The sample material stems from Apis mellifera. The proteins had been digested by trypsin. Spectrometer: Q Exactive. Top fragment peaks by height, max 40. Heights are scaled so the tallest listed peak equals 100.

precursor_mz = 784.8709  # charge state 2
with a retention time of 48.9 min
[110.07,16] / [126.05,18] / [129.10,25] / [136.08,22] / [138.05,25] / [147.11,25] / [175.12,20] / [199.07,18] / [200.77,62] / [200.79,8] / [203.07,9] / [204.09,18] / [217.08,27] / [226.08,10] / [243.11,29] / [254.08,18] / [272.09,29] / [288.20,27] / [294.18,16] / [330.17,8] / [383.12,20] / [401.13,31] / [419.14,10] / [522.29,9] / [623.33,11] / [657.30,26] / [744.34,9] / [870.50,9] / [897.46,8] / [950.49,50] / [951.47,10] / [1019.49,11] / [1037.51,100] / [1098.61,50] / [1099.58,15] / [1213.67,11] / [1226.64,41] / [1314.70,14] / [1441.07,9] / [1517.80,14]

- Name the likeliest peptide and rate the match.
  1. DSSEISPTETLDFK - confident

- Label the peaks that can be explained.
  {"129.10": "y1-H2O", "147.11": "y1", "203.07": "b2", "272.09": "b3-H2O", "294.18": "y2", "330.17": "internal-SEI", "401.13": "b4-H2O", "419.14": "b4", "522.29": "y4", "623.33": "y5", "657.30": "internal-PTETLD", "950.49": "y8", "1019.49": "y9-H2O", "1037.51": "y9"}